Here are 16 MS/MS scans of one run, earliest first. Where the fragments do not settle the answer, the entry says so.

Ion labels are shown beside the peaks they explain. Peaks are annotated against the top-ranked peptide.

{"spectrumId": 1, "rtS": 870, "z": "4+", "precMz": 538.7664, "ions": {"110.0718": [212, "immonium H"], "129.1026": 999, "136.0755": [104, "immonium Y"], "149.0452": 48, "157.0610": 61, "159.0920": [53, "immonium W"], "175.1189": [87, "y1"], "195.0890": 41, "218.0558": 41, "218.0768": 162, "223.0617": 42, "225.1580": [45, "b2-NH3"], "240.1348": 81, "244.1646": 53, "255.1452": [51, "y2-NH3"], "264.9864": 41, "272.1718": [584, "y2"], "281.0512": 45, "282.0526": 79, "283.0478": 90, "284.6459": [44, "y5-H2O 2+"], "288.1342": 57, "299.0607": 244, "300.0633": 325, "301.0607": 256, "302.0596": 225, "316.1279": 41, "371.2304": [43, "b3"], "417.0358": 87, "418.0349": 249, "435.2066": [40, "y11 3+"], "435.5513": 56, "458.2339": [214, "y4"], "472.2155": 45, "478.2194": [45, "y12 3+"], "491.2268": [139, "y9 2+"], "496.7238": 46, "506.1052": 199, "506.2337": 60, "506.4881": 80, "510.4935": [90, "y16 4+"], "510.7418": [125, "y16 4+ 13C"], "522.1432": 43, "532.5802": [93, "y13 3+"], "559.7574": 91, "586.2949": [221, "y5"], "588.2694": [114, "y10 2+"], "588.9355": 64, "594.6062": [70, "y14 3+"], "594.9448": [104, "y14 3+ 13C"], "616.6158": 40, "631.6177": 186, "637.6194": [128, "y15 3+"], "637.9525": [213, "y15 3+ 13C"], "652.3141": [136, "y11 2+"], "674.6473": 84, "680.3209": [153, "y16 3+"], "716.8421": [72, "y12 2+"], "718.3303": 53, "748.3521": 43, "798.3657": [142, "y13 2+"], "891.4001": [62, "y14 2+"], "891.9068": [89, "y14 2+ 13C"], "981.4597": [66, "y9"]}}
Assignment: IKEWYEKH(cam)GNSHQGEPR
Estimated confidence: 35%
Runners-up: IKEWYEK(cam)HGNSHQGEPR (25%); IKEWYEKHGNSH(cam)QGEPR (10%); something else (30%)
The doubt is over which residue is modified.
Measured neutral mass: 2151.036 Da

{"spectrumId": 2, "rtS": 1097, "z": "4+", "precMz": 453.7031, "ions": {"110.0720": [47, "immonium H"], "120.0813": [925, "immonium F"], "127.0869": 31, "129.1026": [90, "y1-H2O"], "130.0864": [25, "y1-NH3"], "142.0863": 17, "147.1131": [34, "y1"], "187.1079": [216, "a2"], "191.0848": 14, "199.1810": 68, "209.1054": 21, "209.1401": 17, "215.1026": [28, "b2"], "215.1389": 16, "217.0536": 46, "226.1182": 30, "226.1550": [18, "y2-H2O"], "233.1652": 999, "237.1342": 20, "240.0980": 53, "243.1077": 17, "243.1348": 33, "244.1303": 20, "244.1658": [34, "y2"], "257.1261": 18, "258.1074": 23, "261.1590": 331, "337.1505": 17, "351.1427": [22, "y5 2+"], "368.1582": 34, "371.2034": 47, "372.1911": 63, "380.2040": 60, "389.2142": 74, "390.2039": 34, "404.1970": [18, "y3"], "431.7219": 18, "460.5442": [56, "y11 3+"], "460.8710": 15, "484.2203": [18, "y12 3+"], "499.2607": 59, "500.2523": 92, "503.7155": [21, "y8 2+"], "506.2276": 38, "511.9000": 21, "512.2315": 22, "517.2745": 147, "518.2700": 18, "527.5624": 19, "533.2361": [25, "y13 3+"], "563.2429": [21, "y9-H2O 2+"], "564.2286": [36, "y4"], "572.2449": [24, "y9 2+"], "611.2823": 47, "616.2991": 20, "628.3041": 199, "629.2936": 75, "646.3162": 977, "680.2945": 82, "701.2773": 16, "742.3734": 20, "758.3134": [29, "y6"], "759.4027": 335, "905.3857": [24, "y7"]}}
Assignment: DVM(ox)AHVHTFGHC(cam)C(cam)PK
Estimated confidence: 95%
Runners-up: -
Formula: C76H114N24O22S3; Theoretical neutral mass: 1810.7702 Da; Matched intensity: 28%; Bonds covered: 12 of 14; Protein's organism: Homo sapiens; Measured neutral mass: 1810.783 Da; Order not fixed by the main ion series: D1-V2, H5-V6

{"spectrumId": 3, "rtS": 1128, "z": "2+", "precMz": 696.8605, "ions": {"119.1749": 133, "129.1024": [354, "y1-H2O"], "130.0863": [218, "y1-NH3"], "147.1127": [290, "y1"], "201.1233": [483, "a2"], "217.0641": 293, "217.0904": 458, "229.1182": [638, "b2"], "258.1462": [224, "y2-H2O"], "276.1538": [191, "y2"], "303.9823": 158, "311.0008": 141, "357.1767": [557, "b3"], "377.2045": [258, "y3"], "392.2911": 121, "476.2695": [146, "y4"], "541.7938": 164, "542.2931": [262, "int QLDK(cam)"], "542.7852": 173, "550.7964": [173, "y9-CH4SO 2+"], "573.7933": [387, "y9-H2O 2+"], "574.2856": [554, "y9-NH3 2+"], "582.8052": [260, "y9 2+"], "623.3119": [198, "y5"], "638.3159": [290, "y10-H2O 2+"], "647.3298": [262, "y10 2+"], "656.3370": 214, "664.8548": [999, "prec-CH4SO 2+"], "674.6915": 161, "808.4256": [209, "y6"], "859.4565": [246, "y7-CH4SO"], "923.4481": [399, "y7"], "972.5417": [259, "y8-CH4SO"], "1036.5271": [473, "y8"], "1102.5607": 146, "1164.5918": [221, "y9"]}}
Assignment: VEQLDK(cam)M(ox)VTEK
Estimated confidence: 75%
Runners-up: something else (25%)
Measured neutral mass: 1391.706 Da

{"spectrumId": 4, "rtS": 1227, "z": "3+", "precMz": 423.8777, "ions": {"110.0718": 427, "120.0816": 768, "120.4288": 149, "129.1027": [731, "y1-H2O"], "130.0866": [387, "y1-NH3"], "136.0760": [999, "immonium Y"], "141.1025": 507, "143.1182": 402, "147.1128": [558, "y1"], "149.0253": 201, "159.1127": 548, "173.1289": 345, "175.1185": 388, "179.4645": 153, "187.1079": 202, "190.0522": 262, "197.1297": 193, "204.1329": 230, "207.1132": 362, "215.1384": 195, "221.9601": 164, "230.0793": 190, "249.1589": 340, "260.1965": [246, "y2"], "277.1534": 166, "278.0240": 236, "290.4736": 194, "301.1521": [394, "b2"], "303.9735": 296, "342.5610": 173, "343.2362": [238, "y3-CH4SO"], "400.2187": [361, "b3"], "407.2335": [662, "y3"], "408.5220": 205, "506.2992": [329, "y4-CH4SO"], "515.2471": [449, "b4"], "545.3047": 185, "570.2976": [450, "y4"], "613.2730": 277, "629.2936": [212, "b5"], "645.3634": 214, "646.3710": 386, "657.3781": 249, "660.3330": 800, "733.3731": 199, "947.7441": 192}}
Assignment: (cam)-KDVDNAYM(ox)IK
Estimated confidence: 40%
Runners-up: K(cam)DVDNAYM(ox)IK (15%); KD(cam)VDNAYM(ox)IK (15%); something else (30%)
The doubt is over which residue is modified.
Measured neutral mass: 1268.611 Da

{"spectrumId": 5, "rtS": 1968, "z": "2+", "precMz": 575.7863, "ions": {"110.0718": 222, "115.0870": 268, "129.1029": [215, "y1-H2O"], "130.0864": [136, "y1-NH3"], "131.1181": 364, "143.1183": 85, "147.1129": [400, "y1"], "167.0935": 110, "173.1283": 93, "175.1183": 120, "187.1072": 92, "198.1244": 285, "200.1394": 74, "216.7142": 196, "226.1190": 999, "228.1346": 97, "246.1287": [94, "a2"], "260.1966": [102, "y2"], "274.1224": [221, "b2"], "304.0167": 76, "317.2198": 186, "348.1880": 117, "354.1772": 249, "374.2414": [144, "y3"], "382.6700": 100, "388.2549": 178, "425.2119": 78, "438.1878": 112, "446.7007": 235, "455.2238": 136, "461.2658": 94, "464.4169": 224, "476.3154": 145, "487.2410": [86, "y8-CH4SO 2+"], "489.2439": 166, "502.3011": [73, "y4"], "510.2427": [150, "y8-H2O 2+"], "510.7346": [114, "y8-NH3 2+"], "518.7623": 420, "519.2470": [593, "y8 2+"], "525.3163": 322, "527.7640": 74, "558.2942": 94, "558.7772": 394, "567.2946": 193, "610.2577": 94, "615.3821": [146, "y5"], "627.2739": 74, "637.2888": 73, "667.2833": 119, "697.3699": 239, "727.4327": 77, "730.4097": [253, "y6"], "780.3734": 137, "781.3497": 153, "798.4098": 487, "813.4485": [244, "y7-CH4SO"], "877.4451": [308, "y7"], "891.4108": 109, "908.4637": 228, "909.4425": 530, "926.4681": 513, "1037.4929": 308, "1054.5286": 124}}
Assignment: LC(cam)M(ox)DLQNLK
Estimated confidence: 99%
Runners-up: -
Formula: C47H83N13O16S2; Theoretical neutral mass: 1149.5522 Da; Matched intensity: 25%; Bonds covered: 8 of 8; Protein's organism: Homo sapiens; Measured neutral mass: 1149.558 Da; Order not fixed by the main ion series: none

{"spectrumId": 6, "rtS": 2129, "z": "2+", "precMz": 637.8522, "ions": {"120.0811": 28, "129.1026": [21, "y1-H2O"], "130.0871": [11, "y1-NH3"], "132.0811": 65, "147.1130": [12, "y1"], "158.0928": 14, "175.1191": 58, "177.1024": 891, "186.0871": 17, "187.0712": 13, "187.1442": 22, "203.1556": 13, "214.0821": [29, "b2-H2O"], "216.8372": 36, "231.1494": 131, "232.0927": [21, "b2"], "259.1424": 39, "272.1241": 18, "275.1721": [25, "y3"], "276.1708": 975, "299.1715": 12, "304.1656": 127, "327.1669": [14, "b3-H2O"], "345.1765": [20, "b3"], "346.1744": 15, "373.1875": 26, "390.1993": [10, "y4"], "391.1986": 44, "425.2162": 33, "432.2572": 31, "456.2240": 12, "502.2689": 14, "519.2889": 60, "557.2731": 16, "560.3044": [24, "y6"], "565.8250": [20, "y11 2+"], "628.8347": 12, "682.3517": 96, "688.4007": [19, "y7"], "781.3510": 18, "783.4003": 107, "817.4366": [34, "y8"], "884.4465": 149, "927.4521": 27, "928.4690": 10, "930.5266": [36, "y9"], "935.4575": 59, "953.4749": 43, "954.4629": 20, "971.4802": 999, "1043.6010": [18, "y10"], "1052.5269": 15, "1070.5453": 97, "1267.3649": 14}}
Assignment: (cam)-SSLLEKGLDGAK
Estimated confidence: 40%
Runners-up: something else (60%)
Measured neutral mass: 1273.690 Da

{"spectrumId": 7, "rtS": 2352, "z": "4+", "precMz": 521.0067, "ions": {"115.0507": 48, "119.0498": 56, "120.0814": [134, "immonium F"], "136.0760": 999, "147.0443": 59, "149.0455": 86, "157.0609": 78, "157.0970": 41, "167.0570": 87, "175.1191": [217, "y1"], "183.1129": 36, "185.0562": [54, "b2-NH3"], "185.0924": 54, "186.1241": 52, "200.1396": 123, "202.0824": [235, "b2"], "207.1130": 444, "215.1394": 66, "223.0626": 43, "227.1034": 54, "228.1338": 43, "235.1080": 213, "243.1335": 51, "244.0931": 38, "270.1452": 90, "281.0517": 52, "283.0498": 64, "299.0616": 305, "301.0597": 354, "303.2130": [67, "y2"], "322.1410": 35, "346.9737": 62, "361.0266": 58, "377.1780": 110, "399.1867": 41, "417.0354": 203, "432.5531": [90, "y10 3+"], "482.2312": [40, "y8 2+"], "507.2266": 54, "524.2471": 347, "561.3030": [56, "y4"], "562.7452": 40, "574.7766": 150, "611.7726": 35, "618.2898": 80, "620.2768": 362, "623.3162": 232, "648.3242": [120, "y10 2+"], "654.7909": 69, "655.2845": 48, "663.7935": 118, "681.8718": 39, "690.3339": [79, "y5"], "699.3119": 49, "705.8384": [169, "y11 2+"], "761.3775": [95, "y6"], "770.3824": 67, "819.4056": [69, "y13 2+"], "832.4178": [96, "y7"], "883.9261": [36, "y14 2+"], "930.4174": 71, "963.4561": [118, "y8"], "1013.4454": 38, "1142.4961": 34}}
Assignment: SNLENIDFK(cam)MAAEEEKR
Estimated confidence: 70%
Runners-up: something else (30%)
Measured neutral mass: 2079.998 Da

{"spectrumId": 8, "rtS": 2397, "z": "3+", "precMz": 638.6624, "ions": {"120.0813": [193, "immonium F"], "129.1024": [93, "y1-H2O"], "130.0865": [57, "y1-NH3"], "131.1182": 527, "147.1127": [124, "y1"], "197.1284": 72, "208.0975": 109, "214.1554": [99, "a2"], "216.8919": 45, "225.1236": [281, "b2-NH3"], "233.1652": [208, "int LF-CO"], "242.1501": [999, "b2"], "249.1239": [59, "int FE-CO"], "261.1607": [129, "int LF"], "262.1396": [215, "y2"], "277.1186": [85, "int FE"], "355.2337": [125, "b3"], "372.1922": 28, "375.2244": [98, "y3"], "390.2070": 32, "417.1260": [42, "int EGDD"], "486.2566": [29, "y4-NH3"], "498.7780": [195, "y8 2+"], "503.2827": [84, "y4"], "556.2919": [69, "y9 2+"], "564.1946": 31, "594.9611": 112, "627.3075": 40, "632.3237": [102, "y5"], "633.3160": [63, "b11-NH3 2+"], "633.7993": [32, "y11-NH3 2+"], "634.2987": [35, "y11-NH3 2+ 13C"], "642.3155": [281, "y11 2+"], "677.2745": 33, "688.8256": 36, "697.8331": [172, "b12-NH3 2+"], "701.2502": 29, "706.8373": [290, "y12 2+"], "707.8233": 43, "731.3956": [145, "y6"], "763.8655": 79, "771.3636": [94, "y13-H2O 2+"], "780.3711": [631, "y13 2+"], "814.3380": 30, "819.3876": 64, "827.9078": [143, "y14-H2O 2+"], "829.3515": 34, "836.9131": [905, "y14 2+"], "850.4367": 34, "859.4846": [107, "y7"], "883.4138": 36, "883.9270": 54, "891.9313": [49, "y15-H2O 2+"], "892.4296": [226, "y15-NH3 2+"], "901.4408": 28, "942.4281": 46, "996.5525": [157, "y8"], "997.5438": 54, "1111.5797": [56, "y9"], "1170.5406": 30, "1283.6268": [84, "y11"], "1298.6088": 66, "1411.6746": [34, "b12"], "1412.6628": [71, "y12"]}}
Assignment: LQLFEGDDHKVEQLDK
Estimated confidence: 99%
Runners-up: -
Formula: C84H132N22O29; Theoretical neutral mass: 1912.9531 Da; Matched intensity: 80%; Bonds covered: 13 of 15; Protein's organism: Homo sapiens; Measured neutral mass: 1912.965 Da; Order not fixed by the main ion series: L1-Q2, G6-D7

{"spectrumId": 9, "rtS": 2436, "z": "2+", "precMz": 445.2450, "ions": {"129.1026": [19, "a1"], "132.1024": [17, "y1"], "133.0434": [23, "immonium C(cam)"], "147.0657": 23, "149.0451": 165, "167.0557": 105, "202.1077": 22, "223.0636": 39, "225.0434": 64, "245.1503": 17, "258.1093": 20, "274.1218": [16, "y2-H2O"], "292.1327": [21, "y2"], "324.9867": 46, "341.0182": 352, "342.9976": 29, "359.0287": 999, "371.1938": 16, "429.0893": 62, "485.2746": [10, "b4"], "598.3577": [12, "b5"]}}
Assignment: (cam)-VKAELC(cam)L
Estimated confidence: 25%
Runners-up: VK(cam)AELC(cam)L (10%); VKAE(cam)LC(cam)L (5%); something else (60%)
The doubt is over which residue is modified.
Measured neutral mass: 888.475 Da

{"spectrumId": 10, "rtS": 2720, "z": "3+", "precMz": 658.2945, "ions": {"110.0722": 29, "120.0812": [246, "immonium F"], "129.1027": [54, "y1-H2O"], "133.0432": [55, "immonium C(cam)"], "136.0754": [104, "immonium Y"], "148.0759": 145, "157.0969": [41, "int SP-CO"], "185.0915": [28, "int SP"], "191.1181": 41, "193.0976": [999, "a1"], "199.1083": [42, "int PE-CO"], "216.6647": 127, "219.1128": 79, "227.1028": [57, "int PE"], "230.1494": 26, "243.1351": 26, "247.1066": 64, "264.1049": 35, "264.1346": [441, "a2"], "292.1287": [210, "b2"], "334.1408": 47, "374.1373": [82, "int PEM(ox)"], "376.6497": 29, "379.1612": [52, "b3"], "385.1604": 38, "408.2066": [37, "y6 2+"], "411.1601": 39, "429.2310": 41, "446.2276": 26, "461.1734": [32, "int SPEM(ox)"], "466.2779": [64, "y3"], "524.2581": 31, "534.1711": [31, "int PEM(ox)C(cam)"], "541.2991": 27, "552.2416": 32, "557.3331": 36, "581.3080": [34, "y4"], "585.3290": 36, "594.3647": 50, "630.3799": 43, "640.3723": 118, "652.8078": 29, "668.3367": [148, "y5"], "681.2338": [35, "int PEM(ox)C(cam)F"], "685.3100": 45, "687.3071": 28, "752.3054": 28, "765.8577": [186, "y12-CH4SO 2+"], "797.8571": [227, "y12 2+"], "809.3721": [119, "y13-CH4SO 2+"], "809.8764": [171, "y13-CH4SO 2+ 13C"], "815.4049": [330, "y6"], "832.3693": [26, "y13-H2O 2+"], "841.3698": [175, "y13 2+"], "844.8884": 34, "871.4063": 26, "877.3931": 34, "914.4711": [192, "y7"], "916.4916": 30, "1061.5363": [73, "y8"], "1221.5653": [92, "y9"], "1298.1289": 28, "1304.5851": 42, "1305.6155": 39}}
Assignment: (cam)-YASPEM(ox)C(cam)FVFSDRYK
Estimated confidence: 65%
Runners-up: something else (35%)
Measured neutral mass: 1971.862 Da

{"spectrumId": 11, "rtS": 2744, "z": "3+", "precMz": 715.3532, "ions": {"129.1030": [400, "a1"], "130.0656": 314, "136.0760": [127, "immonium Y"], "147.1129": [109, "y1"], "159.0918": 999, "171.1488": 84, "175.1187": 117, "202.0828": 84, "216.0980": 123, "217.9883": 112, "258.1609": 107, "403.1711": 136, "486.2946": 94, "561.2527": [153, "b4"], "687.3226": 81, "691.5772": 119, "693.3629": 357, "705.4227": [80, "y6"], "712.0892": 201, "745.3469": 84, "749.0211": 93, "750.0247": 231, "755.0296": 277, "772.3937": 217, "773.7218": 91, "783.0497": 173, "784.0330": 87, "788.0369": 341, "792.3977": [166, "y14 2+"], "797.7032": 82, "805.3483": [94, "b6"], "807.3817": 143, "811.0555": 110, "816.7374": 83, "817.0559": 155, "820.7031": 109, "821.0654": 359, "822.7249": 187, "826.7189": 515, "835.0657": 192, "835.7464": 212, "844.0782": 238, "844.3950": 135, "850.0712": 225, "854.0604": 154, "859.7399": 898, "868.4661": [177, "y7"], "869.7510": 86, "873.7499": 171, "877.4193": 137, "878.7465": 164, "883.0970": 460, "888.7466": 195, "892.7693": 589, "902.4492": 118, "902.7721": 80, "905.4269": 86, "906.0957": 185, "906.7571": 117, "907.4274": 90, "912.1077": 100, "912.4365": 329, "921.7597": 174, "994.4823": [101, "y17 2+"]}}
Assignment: (cam)-VPFC(cam)PM(ox)VGSEVYSTEIKK
Estimated confidence: 40%
Runners-up: something else (60%)
Measured neutral mass: 2143.038 Da

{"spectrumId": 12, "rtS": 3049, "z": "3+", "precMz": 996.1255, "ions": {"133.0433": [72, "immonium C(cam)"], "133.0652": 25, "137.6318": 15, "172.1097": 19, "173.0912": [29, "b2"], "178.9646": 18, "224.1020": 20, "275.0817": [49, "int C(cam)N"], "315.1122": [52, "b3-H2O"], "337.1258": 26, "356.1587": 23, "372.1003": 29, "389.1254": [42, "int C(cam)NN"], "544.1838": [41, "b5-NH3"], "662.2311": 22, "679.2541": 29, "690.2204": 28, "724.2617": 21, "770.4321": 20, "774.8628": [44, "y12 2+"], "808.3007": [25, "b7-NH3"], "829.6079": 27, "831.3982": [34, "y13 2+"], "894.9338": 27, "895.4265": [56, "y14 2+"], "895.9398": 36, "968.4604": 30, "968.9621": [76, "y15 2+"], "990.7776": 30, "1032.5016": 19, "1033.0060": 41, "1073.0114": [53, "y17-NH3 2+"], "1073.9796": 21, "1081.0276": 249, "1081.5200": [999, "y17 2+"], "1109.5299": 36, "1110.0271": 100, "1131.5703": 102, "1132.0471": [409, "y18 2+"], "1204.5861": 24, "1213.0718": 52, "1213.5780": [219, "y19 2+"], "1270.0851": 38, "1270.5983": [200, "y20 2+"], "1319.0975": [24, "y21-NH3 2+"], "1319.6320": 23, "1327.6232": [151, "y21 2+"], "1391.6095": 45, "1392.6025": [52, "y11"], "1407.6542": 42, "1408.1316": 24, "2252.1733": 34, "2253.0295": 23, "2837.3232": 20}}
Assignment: ATC(cam)NNYTPQFQLRPSYSSC(cam)FPQ(deam)YR
Estimated confidence: 75%
Runners-up: something else (25%)
Measured neutral mass: 2985.355 Da

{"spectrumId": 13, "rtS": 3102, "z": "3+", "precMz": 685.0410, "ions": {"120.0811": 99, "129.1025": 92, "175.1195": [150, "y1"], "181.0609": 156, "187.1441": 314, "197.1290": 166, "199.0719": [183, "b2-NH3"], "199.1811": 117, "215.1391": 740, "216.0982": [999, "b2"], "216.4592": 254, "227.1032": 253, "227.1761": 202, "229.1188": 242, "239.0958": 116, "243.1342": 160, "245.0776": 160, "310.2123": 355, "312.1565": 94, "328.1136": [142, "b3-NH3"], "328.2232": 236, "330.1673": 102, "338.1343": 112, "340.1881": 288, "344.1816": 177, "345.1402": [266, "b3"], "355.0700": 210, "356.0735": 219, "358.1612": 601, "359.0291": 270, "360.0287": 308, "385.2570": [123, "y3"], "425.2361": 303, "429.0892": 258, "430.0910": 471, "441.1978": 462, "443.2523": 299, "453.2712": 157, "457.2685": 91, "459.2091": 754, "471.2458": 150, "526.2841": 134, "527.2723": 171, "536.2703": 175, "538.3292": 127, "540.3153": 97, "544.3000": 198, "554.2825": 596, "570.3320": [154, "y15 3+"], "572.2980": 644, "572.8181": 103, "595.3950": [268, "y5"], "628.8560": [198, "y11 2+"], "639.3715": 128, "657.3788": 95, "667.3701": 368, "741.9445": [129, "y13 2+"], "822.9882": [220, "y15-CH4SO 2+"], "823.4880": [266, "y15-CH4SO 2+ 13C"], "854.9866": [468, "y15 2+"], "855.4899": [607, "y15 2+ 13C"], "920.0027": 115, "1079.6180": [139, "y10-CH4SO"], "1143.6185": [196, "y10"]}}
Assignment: SQEPELLISGM(ox)EKPLPLR
Estimated confidence: 90%
Runners-up: -
Formula: C90H153N23O29S; Theoretical neutral mass: 2052.0925 Da; Matched intensity: 27%; Bonds covered: 8 of 17; Protein's organism: Homo sapiens; Measured neutral mass: 2052.101 Da; Order not fixed by the main ion series: S1-Q2, P4-E5, S9-K13, P14-L15, P16-L17

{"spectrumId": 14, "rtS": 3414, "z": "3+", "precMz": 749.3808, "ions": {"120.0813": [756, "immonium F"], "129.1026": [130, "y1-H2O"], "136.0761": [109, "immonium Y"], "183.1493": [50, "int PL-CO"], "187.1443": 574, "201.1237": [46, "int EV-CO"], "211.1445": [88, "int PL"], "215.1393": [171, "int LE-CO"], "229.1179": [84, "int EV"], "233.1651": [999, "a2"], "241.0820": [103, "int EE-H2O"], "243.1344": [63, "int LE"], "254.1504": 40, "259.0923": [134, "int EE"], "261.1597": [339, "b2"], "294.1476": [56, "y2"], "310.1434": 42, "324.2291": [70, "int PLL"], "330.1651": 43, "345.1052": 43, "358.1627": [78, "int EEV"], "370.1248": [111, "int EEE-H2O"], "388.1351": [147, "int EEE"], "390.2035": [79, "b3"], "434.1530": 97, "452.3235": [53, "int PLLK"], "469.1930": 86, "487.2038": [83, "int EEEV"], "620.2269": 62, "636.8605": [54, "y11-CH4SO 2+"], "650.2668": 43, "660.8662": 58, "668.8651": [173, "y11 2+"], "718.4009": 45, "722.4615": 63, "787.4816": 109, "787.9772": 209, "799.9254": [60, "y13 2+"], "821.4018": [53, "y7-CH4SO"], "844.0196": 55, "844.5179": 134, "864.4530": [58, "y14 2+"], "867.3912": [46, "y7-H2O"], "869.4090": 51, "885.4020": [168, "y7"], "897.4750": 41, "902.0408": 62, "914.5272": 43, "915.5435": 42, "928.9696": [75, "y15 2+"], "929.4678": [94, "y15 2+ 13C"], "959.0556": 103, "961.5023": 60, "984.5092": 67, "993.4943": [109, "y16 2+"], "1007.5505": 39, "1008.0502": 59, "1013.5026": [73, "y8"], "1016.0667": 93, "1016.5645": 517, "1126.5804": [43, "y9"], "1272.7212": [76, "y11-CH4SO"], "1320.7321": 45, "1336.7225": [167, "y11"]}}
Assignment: FLEEEVYPLLKP(ox)YESVM(ox)K
Estimated confidence: 70%
Runners-up: something else (30%)
Measured neutral mass: 2245.121 Da

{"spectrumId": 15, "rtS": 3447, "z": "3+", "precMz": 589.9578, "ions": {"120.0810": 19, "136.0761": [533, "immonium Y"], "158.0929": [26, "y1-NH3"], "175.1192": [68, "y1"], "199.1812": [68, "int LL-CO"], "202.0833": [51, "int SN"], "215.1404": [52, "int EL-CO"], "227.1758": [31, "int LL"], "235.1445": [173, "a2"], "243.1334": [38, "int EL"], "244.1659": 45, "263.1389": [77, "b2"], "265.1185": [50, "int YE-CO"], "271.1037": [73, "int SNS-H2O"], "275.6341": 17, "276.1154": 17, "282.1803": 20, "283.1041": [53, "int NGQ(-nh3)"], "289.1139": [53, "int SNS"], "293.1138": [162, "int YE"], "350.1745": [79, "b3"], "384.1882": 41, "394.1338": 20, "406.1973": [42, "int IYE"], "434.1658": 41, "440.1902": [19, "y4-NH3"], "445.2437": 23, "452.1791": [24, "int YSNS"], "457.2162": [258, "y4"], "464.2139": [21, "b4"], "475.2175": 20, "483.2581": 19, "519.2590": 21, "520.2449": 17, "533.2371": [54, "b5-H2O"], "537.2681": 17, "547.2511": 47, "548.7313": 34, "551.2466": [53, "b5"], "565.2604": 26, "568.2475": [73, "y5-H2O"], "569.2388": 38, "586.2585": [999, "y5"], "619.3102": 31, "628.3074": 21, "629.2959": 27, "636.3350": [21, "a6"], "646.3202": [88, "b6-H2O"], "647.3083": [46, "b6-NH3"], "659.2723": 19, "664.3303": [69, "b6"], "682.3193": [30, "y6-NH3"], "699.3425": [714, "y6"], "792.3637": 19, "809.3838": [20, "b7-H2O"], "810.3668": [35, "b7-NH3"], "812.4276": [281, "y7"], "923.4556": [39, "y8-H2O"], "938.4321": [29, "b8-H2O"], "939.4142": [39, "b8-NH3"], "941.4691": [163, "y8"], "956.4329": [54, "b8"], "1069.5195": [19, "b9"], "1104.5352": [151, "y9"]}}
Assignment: VYSNSIYELLENGQ(-nh3)R
Estimated confidence: 40%
Runners-up: VYSNSIYELLEN(-nh3)GQR (35%); something else (25%)
The doubt is over which residue is modified.
Measured neutral mass: 1766.852 Da

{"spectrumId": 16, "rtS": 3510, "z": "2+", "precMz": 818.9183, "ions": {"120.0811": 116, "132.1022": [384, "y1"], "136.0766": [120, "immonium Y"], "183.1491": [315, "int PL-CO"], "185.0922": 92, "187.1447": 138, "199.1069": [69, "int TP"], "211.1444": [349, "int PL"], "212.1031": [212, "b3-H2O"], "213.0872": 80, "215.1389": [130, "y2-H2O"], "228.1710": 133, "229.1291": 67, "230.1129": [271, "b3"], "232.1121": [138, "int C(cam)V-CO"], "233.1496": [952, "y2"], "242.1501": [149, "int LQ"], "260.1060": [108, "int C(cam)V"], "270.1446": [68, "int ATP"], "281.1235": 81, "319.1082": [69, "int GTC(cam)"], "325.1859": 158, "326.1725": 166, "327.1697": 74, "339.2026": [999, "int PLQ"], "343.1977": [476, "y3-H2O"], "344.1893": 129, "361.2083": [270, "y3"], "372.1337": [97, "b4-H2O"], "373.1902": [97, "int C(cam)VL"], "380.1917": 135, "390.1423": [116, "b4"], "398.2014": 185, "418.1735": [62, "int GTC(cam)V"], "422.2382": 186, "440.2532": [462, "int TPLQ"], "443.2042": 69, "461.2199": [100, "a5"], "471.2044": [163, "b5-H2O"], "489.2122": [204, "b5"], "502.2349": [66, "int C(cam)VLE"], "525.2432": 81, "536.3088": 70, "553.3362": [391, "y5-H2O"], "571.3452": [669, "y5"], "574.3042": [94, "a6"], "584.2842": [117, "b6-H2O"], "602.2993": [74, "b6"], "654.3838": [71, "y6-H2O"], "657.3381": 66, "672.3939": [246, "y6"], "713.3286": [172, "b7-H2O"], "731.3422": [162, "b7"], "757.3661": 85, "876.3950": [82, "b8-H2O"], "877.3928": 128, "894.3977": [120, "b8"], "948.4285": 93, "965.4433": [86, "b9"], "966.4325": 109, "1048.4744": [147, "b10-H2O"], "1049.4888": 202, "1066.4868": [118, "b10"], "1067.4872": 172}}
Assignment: AGTC(cam)VLEYATPLQTL
Estimated confidence: 99%
Runners-up: -
Formula: C72H117N17O24S; Theoretical neutral mass: 1635.8178 Da; Matched intensity: 76%; Bonds covered: 11 of 14; Protein's organism: Homo sapiens; Measured neutral mass: 1635.822 Da; Order not fixed by the main ion series: A1-T3, P11-L12

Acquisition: Source organism: Homo sapiens. Enzymatic digestion was performed using trypsin. Instrument: Q Exactive, HCD.